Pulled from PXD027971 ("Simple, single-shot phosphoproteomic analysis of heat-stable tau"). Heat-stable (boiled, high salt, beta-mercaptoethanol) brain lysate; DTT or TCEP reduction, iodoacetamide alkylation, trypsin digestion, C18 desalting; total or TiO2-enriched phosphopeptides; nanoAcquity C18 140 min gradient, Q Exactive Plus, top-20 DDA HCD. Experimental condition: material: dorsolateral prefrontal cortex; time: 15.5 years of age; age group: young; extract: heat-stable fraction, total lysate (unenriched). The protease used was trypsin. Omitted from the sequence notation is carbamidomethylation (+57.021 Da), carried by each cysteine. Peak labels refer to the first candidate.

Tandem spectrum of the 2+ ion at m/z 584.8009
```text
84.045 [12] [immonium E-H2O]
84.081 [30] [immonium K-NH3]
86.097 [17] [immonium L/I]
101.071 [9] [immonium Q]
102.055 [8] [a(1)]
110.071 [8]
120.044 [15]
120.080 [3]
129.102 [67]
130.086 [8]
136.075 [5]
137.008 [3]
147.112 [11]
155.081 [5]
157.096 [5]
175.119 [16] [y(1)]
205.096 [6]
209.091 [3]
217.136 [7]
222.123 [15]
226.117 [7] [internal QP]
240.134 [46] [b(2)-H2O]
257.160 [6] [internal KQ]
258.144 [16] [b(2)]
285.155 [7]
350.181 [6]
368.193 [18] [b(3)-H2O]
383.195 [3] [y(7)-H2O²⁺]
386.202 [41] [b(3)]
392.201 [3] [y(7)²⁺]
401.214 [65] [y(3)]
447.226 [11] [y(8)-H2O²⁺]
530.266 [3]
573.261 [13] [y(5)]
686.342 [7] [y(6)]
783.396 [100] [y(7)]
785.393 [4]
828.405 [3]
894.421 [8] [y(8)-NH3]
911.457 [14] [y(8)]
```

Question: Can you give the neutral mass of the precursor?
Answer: 1167.587 Da, from (m/z − 1.00728) × 2.

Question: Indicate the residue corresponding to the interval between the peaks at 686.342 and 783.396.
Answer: The gap comes to 97.054. The residue that fits is proline (P), residue mass 97.053.

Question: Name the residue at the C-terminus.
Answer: Arginine, i.e. R.

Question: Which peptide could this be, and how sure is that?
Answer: {"EKQPLGDPER": "99%"}

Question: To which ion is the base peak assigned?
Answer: m/z 783.396 corresponds to y(7), i.e. the last 7 residues (PLGDPER), charge 1+.

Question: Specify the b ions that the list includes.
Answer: b2 and b3.

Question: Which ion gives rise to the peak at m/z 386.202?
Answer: Peak at m/z 386.202, assigned b(3): the first 3 residues (EKQ), charge 1+.

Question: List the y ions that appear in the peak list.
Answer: y1, y3, y5, y6, y7 and y8.